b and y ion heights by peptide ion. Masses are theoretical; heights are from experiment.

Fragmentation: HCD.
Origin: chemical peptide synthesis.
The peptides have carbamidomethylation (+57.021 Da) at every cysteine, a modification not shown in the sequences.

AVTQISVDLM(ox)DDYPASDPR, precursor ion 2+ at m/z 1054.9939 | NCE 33
171.113 (I=9) = b2
175.119 (I=10) = y1
272.172 (I=100) = y2
400.219 (I=9) = b4
474.231 (I=2) = y4
513.303 (I=5) = b5
545.268 (I=2) = y5
600.335 (I=2) = b6
642.321 (I=17) = y6
805.384 (I=10) = y7
920.411 (I=4) = y8
1035.438 (I=4) = y9
1182.473 (I=3) = y10
1295.557 (I=4) = y11
1410.584 (I=6) = y12
1596.685 (I=5) = y14

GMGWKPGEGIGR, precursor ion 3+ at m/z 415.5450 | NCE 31
175.119 (I=38) = y1
189.069 (I=11) = b2
232.140 (I=7) = y2
246.091 (I=2) = b3
343.185 (I=5) = y7 2+
345.224 (I=13) = y3
402.246 (I=10) = y4
407.233 (I=30) = y8 2+
500.272 (I=6) = y9 2+
507.247 (I=1) = b10 2+
528.783 (I=29) = y10 2+
531.289 (I=3) = y5
588.310 (I=5) = y6
685.363 (I=100) = y7
813.458 (I=5) = y8

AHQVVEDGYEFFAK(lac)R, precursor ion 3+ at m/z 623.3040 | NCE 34
175.119 (I=28) = y1
209.103 (I=19) = b2
223.640 (I=1) = y3 2+
268.153 (I=2) = b5 2+
297.174 (I=7) = y4 2+
332.674 (I=1) = b6 2+
337.162 (I=34) = b3
370.708 (I=3) = y5 2+
375.235 (I=20) = y2
390.188 (I=1) = b7 2+
418.698 (I=2) = b8 2+
436.230 (I=38) = b4
446.272 (I=73) = y3
500.230 (I=1) = b9 2+
535.299 (I=28) = b5
564.751 (I=1) = b10 2+
593.341 (I=93) = y4
664.341 (I=13) = b6
740.409 (I=100) = y5
779.368 (I=9) = b7
836.390 (I=51) = b8
869.452 (I=55) = y6
999.453 (I=19) = b9
1032.515 (I=4) = y7
1089.536 (I=3) = y8
1128.496 (I=20) = b10
1204.563 (I=2) = y9
1275.564 (I=3) = b11
1333.606 (I=1) = y10

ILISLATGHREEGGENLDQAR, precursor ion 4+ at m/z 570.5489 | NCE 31
175.119 (I=23) = y1
187.611 (I=1) = y3 2+
227.175 (I=100) = b2
246.156 (I=13) = y2
340.259 (I=4) = b3
358.688 (I=4) = y6 2+
374.215 (I=56) = y3
427.292 (I=11) = b4
480.231 (I=3) = y9 2+
489.242 (I=95) = y4
540.376 (I=1) = b5
544.752 (I=1) = y10 2+
556.928 (I=11) = y15 3+
580.607 (I=7) = y16 3+
602.326 (I=23) = y5
609.273 (I=1) = y11 2+
611.413 (I=1) = b6
618.301 (I=14) = y17 3+
647.312 (I=27) = y18 3+
660.867 (I=3) = b12 2+
685.007 (I=38) = y19 3+
687.324 (I=7) = y12 2+
716.369 (I=15) = y6
717.889 (I=1) = b14 2+
722.701 (I=3) = y20 3+
755.853 (I=17) = y13 2+
782.410 (I=20) = b15 2+
784.364 (I=33) = y14 2+
834.888 (I=58) = y15 2+
839.431 (I=42) = b16 2+
845.411 (I=2) = y7
870.406 (I=75) = y16 2+
895.973 (I=2) = b17 2+
902.433 (I=2) = y8
926.948 (I=26) = y17 2+
959.454 (I=4) = y9
970.464 (I=82) = y18 2+
1017.516 (I=2) = b19 2+
1027.006 (I=3) = y19 2+
1062.642 (I=1) = b10
1088.497 (I=2) = y10
1217.539 (I=2) = y11
1320.727 (I=1) = b12
1567.721 (I=3) = y14

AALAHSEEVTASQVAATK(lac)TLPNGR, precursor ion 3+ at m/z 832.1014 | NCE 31
143.081 (I=3) = b2
175.119 (I=13) = y1
232.140 (I=7) = y2
256.166 (I=3) = b3
329.188 (I=2) = y6 2+
346.183 (I=7) = y3
429.246 (I=2) = y7 2+
443.236 (I=100) = y4
454.727 (I=7) = b9 2+
464.262 (I=5) = b5
479.769 (I=1) = y8 2+
505.251 (I=12) = b10 2+
540.770 (I=5) = b11 2+
550.807 (I=2) = y10 2+
551.294 (I=5) = b6
556.320 (I=24) = y5
584.286 (I=12) = b12 2+
648.315 (I=14) = b13 2+
657.368 (I=36) = y6
664.370 (I=1) = y12 2+
680.336 (I=7) = b7
697.849 (I=9) = b14 2+
733.368 (I=2) = b15 2+
809.379 (I=6) = b8
819.410 (I=2) = b17 2+
857.484 (I=15) = y7
908.447 (I=23) = b9
919.468 (I=2) = b18 2+
958.532 (I=16) = y8
972.505 (I=1) = y18 2+
1009.495 (I=12) = b10
1026.534 (I=7) = b20 2+
1029.569 (I=54) = y9
1080.532 (I=10) = b11
1100.606 (I=43) = y10
1120.069 (I=1) = y21 2+
1160.593 (I=2) = b23 2+
1167.564 (I=2) = b12
1199.674 (I=8) = y11
1295.623 (I=3) = b13
1394.691 (I=1) = b14
1465.728 (I=6) = b15
1536.765 (I=4) = b16
1637.813 (I=1) = b17

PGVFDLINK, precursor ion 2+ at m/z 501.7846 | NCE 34
147.113 (I=28) = y1
155.081 (I=100) = b2
254.150 (I=37) = b3
261.156 (I=79) = y2
374.240 (I=21) = y3
401.218 (I=10) = b4
487.324 (I=22) = y4
516.245 (I=38) = b5
602.351 (I=20) = y5
742.413 (I=3) = b7
749.419 (I=47) = y6
848.488 (I=18) = y7
905.509 (I=60) = y8

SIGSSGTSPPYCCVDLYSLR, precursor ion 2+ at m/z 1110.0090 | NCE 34
175.119 (I=54) = y1
201.123 (I=30) = b2
258.145 (I=22) = b3
375.235 (I=23) = y3
651.382 (I=54) = y5
771.858 (I=100) = y12 2+
1025.508 (I=23) = y8
1185.539 (I=36) = y9
1445.655 (I=49) = y11
1542.708 (I=85) = y12
1629.740 (I=28) = y13

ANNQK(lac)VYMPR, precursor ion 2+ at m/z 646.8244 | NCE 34
175.119 (I=55) = y1
186.087 (I=24) = b2
272.172 (I=65) = y2
300.130 (I=10) = b3
403.212 (I=44) = y3
428.189 (I=9) = b4
566.276 (I=100) = y4
628.305 (I=14) = b5
665.344 (I=96) = y5
865.460 (I=79) = y6
993.519 (I=28) = y7
1107.562 (I=29) = y8

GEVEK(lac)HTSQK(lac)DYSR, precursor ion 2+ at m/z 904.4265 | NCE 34
175.119 (I=36) = y1
187.071 (I=28) = b2
262.151 (I=10) = y2
286.140 (I=22) = b3
415.182 (I=11) = b4
425.214 (I=53) = y3
540.241 (I=14) = y4
597.281 (I=23) = y9 2+
615.298 (I=8) = b5
697.339 (I=15) = y10 2+
740.357 (I=15) = y5
752.357 (I=17) = b6
761.860 (I=8) = y11 2+
811.394 (I=7) = y12 2+
853.405 (I=10) = b7
868.416 (I=11) = y6
940.437 (I=2) = b8
955.448 (I=54) = y7
1056.496 (I=100) = y8
1068.496 (I=4) = b9
1193.555 (I=82) = y9
1268.612 (I=2) = b10
1383.639 (I=5) = b11
1393.671 (I=20) = y10
1522.713 (I=10) = y11